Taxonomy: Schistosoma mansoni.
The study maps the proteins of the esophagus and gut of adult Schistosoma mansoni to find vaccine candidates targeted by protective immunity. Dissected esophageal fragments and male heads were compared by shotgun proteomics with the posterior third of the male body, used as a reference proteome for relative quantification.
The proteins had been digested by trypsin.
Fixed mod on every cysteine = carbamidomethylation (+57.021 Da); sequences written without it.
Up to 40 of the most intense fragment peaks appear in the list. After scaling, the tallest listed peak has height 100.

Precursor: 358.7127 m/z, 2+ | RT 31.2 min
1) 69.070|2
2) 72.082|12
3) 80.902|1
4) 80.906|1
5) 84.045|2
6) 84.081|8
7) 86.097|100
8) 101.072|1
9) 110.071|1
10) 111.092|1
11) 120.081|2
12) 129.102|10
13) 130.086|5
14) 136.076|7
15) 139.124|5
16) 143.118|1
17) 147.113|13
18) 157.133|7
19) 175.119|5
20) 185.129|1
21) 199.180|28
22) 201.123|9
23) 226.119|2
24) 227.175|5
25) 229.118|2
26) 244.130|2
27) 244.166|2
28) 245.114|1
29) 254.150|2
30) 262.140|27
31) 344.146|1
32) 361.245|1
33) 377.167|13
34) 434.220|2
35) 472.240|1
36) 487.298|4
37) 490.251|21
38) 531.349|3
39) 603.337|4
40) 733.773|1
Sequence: LGRSGAR
Estimated confidence: 0.80
Other possibilities: none
Ion assignments:
1) 69.070|2 <?>
2) 72.082|12 <?>
3) 80.902|1 <?>
4) 80.906|1 <?>
5) 84.045|2 <?>
6) 84.081|8 <?>
7) 86.097|100 <imm(L/I)>
8) 101.072|1 <?>
9) 110.071|1 <?>
10) 111.092|1 <?>
11) 120.081|2 <?>
12) 129.102|10 <?>
13) 130.086|5 <?>
14) 136.076|7 <?>
15) 139.124|5 <?>
16) 143.118|1 <a(2)>
17) 147.113|13 <?>
18) 157.133|7 <?>
19) 175.119|5 <y(1)>
20) 185.129|1 <?>
21) 199.180|28 <?>
22) 201.123|9 <?>
23) 226.119|2 <?>
24) 227.175|5 <?>
25) 229.118|2 <?>
26) 244.130|2 <?>
27) 244.166|2 <?>
28) 245.114|1 <?>
29) 254.150|2 <?>
30) 262.140|27 <?>
31) 344.146|1 <?>
32) 361.245|1 <?>
33) 377.167|13 <?>
34) 434.220|2 <?>
35) 472.240|1 <?>
36) 487.298|4 <?>
37) 490.251|21 <?>
38) 531.349|3 <?>
39) 603.337|4 <y(6)>
40) 733.773|1 <?>